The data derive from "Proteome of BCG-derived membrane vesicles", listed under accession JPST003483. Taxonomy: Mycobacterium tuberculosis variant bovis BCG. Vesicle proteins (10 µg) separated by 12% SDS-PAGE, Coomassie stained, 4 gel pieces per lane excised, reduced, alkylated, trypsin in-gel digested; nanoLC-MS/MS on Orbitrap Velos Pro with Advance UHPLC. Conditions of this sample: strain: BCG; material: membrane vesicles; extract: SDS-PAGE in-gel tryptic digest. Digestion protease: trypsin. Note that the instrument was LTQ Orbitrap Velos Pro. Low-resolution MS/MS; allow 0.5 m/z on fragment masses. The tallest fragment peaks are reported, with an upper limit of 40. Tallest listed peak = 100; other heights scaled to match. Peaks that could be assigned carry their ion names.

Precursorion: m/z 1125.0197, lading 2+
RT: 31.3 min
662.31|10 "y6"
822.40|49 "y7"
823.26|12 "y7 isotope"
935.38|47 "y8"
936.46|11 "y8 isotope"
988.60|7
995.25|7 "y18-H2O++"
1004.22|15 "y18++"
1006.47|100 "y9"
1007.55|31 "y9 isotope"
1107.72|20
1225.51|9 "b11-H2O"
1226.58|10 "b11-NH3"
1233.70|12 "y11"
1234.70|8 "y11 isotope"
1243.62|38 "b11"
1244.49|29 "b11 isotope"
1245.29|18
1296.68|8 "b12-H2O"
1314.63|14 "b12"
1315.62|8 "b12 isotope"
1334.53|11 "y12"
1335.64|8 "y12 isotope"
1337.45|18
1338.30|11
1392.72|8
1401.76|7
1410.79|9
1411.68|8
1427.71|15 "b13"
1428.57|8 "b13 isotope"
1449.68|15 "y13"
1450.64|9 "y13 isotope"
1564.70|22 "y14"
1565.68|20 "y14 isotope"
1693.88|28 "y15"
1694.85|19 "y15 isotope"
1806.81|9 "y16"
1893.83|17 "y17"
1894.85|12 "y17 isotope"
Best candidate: NQISIEDDTNIALC[Carbamidomethyl]EDTAAR (confidence 99%)
Molecular formula: C90H149N27O38S; Cleavages seen: 12 of 19; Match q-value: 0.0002; Precursor neutral mass: 2248.025 Da